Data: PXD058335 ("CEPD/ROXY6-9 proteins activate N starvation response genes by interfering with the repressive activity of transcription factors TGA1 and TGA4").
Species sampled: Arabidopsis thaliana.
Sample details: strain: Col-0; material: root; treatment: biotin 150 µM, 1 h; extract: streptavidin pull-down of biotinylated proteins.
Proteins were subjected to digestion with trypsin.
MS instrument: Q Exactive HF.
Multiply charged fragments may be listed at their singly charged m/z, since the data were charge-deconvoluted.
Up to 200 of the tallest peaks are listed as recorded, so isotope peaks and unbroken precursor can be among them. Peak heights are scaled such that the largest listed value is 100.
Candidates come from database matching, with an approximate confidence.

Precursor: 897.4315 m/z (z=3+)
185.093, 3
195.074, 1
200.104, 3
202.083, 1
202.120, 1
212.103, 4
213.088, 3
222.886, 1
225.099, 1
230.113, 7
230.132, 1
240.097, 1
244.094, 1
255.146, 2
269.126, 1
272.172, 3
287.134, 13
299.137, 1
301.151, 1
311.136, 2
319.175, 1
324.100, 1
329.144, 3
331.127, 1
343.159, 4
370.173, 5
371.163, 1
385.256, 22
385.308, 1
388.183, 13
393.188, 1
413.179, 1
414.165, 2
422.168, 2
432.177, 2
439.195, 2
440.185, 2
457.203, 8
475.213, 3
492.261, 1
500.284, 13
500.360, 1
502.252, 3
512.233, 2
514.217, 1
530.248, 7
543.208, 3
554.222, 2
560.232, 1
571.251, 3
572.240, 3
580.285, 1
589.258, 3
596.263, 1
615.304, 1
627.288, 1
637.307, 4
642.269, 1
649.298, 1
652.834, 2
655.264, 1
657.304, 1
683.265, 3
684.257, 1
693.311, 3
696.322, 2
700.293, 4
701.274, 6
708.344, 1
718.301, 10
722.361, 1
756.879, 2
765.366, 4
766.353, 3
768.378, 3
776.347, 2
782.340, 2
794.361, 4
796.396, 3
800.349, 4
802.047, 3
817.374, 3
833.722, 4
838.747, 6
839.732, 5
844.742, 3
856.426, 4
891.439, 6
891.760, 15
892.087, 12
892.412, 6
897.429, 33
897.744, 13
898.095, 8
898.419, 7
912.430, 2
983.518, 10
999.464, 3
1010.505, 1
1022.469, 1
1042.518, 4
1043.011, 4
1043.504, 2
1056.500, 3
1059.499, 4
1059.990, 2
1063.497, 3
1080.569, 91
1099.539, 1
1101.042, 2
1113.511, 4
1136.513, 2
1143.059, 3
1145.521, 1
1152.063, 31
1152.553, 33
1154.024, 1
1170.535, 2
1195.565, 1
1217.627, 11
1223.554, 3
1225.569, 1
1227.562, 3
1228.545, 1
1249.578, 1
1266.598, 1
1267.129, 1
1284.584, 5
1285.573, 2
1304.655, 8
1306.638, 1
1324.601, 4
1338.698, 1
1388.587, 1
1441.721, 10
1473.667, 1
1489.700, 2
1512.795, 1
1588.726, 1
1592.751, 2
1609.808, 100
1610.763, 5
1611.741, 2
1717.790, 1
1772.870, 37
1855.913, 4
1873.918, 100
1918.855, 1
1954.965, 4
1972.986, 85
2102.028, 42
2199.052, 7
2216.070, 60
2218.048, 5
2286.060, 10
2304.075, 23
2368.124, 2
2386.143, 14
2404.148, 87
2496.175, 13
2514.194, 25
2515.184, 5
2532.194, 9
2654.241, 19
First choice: SAQTSNEVTYPAHSHPPASLDDLPR
Confidence: 99%
Theoretical neutral mass: 2689.2732 Da | Precursor mass error: -0.2 ppm | Bond coverage: 19 of 24 | Observed mass: 2689.273 Da | Order not shown by the fragments: S1-A2, P17-L20, P24-R25
Peak labels: y2 at 272.172, y3 at 385.256, y4 at 500.284, y5 at 615.304, y9 at 983.518, y9^2 at 492.261, y10 at 1080.569, y11 at 1217.627, y12 at 1304.655, y12^2 at 652.834, y13 at 1441.721, y14^2 at 756.879, y15 at 1609.808, y16 at 1772.870, y17 at 1873.918, y18 at 1972.986, y19 at 2102.028, y20 at 2216.070, y21^2 at 1152.063, y22 at 2404.148, y23 at 2532.194, y23^2 at 1266.598, y23^3 at 844.742, b3 at 287.134, b4 at 388.183, b5 at 475.213, b6 at 589.258, b7 at 718.301, b8 at 817.374, b12 at 1249.578, b14 at 1473.667, y2-NH3 at 255.146, y15-H2O^2 at 796.396, y17-H2O at 1855.913, y18-H2O at 1954.965, y19-H2O^2 at 1042.518, y20-NH3 at 2199.052, y20-H2O^2 at 1099.539, y21-NH3 at 2286.060, y21-H2O^2 at 1143.059, y22-H2O at 2386.143, y23-H2O at 2514.194, b3-H2O at 269.126, b4-H2O at 370.173, b5-H2O at 457.203, b6-H2O at 571.251, b7-H2O at 700.293, b7-NH3 at 701.274, b8-NH3 at 800.349, precursor-NH3^3 at 891.760, precursor^3 at 897.429, int AQ at 200.104, int SN at 202.083, int QT-CO at 202.120, int QT-H2O at 212.103, int HS at 225.099, int QT at 230.113, int NE at 244.094, int AQT at 301.151, int SNE at 331.127, int NEV at 343.159, int PAHS at 393.188, int PAHSH at 530.248, precursor-NH3^3 isotope at 892.087, y19-H2O^2 isotope at 1043.011, y19-H2O^2 2nd isotope at 1043.504, y23-H2O isotope at 2515.184